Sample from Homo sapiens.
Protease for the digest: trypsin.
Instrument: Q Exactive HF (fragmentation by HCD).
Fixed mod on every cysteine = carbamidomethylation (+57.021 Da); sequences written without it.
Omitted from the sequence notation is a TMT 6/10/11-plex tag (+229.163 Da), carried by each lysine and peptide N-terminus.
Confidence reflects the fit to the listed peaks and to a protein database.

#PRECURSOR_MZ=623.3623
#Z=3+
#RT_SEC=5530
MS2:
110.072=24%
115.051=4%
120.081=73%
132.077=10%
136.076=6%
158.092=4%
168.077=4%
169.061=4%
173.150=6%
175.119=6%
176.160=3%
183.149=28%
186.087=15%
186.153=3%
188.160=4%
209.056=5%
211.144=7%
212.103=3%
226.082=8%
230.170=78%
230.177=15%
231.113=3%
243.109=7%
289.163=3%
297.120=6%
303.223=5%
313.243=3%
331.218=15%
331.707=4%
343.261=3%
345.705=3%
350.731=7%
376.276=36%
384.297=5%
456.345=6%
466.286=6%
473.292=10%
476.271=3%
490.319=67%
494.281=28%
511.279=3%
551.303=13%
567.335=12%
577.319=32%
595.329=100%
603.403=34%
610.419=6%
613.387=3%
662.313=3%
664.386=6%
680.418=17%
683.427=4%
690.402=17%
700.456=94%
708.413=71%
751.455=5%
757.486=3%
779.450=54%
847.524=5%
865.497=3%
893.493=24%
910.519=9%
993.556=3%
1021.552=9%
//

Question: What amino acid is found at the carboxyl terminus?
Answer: Lysine (K).

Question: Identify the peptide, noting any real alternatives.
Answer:
* TYTIANQFPLNK 0.99

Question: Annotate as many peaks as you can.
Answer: y1 (376.276) | y2 (490.319) | y3 (603.403) | y4 (700.456) | y4++ (350.731) | y5 (847.524) | b1 (331.218) | b2 (494.281) | b3 (595.329) | b4 (708.413) | b5 (779.450) | b6 (893.493) | b7 (1021.552) | y2-NH3 (473.292) | y4-NH3 (683.427) | b2-H2O (476.271) | b3-H2O (577.319) | b4-H2O (690.402) | a1 (303.223) | a2 (466.286) | a3 (567.335) | a4 (680.418) | a5 (751.455) | a6 (865.497) | a7 (993.556) | int. AN-CO (158.092) | int. PL-CO (183.149) | int. AN (186.087) | int. PL (211.144) | int. NQ (243.109) | imm F (120.081) | imm Y (136.076) | intact tag (230.170)